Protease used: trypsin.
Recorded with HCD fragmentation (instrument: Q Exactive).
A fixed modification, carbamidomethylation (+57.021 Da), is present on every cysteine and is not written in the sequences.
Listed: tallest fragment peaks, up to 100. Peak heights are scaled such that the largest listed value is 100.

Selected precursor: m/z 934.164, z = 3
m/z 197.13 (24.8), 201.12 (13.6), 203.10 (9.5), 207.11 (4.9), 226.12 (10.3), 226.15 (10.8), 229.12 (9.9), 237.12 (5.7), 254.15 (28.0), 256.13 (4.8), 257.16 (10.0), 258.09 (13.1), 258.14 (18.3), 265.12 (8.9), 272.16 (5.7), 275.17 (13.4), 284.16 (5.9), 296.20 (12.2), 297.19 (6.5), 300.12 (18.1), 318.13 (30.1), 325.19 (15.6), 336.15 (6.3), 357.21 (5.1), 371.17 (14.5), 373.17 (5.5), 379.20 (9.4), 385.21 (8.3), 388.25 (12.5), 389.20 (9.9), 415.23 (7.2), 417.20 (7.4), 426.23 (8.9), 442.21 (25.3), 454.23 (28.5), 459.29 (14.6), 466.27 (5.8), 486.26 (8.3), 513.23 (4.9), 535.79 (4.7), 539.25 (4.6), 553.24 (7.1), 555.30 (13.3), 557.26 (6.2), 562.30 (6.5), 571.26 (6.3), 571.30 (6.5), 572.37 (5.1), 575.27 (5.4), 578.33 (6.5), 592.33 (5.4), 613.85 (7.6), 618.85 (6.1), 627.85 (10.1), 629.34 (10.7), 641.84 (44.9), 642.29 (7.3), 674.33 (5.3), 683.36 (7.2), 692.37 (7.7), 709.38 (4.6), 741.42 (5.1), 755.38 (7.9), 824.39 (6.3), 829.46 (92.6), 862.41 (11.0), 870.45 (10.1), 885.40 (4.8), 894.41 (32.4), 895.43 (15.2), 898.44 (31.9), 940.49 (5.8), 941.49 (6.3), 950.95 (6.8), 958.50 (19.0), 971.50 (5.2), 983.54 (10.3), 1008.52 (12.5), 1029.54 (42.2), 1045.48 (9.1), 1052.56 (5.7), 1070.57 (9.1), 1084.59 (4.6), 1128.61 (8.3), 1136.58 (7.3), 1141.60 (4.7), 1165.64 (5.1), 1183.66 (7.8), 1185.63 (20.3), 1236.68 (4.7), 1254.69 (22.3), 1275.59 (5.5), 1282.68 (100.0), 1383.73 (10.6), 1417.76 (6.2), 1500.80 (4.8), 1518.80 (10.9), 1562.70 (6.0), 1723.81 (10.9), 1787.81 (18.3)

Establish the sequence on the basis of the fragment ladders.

Neutral mass 2799.470 Da (precursor m/z 934.164, 3+).

y ladder, read from the C-terminal end, beginning with water plus a proton (19.018):
y2 275.17: +256.15 = possibly K + Q
y3 388.25: +113.08 = L/I
y4 459.29: +71.04 = A
y5 572.37: +113.08 = L/I
y7 829.46: +257.09 = possibly C(+57.02) + P, or E + Q
y8 958.50: +129.04 = E
y9 1029.54: +71.04 = A
y10 1128.61: +99.07 = V
y11 1185.63: +57.02 = G
y12 1282.68: +97.05 = P
y13 1383.73: +101.05 = T
Gap from the last y ion to MH+: 1416.75 = residues not identified by this step

b series read N-terminus first; origin at a proton (1.007):
b2 197.13: +196.12 = possibly P + V
b3 296.20: +99.07 = V
b 741.42: +445.22 = residues not identified by this step
b 870.45: +129.03 = E
b 983.54: +113.09 = L/I
b 1070.57: +87.03 = S
b 1183.66: +113.09 = L/I
b 1254.69: +71.03 = A
b 1417.76: +163.07 = Y
b 1518.80: +101.04 = T

Result: <gap 196.12>V<gap 445.22>ELSLAYTPGVAE<gap 257.09>LAL<gap 256.15>, incomplete where a mass is shown. L is written for L/I.

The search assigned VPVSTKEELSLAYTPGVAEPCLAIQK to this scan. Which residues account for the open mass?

196.12 Da is VP, whose residues add up to 196.121.
445.22 Da is STKE, whose residues add up to 445.217.
257.09 Da is PC(+57.02), whose residues add up to 257.083.
256.15 Da is QK, whose residues add up to 256.154.
Its calculated mass is 2799.473 Da, and the precursor gives 2799.470.

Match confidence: near certain
Ion assignments:
y2+: 275.17
y3+: 388.25
y4+: 459.29
y5+: 572.37
y7+: 829.46
y7++: 415.23
y8+: 958.50
y9+: 1029.54
y10+: 1128.61
y11+: 1185.63
y12+: 1282.68
y12++: 641.84
y13+: 1383.73
y13++: 692.37
b2+: 197.13
b3+: 296.20
b7+: 741.42
b8+: 870.45
b9+: 983.54
b10+: 1070.57
b10++: 535.79
b11+: 1183.66
b11++: 592.33
b12+: 1254.69
b12++: 627.85
b13+: 1417.76
b13++: 709.38
b14+: 1518.80
y2-H2O+: 257.16
y2-NH3+: 258.14
y8-H2O+: 940.49
b5-H2O+: 466.27
b10-H2O+: 1052.56
b11-H2O+: 1165.64
b12-H2O+: 1236.68
b12-H2O++: 618.85
b14-H2O+: 1500.80
int LS: 201.12
int YT-CO: 237.12
int PGV: 254.15
int TPG: 256.13
int PC: 258.09
int YT: 265.12
int SLA: 272.16
int PVS: 284.16
int PGVA: 325.19
int AYT: 336.15
int PCL: 371.17
int PVST: 385.21
int PCLA: 442.21
int PGVAE: 454.23
int PCLAI: 555.30
int PCLAIQ: 683.36
y8-H2O+ isotope: 941.49
Another precursor seems to contribute: TTDVTGVVELPQGTEMVM(+15.99)PGDHITMK [z=3] - b2+ 203.10, b3+ 318.13, y3+ 379.20, b4+ 417.20, b6+ 575.27, y5+ 629.34, b7+ 674.33, y8+ 898.44, y9+ 1045.48, y11+ 1275.59, y14+ 1562.70, y16+ 1787.81